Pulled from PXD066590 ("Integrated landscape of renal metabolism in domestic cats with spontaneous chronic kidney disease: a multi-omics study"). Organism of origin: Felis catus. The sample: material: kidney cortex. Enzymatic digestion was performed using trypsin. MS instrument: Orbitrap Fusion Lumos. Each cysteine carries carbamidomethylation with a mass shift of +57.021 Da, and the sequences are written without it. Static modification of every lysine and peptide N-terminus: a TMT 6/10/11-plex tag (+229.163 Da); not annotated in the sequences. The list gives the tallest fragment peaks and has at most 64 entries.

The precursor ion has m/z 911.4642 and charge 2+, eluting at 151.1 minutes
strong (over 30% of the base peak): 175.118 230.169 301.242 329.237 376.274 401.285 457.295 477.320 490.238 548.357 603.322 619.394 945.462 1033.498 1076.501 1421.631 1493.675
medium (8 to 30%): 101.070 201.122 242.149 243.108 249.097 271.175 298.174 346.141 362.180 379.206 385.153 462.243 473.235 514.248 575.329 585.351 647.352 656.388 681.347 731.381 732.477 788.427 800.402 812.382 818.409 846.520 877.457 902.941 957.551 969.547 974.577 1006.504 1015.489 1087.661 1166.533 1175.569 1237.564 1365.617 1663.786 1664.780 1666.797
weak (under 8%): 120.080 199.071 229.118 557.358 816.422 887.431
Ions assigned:
m/z 175.118: y1
m/z 401.285: y3
m/z 647.352: y5
m/z 877.457: y7
m/z 1006.504: y8
m/z 1166.533: y9
m/z 1237.564: y10
m/z 1365.617: y11
m/z 1493.675: y12
m/z 329.237: b1
m/z 457.295: b2
m/z 585.351: b3
m/z 656.388: b4
m/z 816.422: b5
m/z 945.462: b6
m/z 1076.501: b7
m/z 1175.569: b8
m/z 1421.631: b10
m/z 271.175: y2-NH3
m/z 301.242: a1
m/z 557.358: a3
m/z 788.427: a5
m/z 902.941: precursor-NH3²⁺
m/z 346.141: internal VMD
m/z 101.070: imm. Q
m/z 230.169: intact tag
Possible peptides:
#1 VQQACEMVMDILR	0.99
Modified residues: only the fixed ones
Calculated mass: 1820.9150 Da
Precursor error: -0.6 ppm
Explained intensity: 48%
Backbone bonds with an ion: 10 of 12
Precursor neutral mass: 1820.914 Da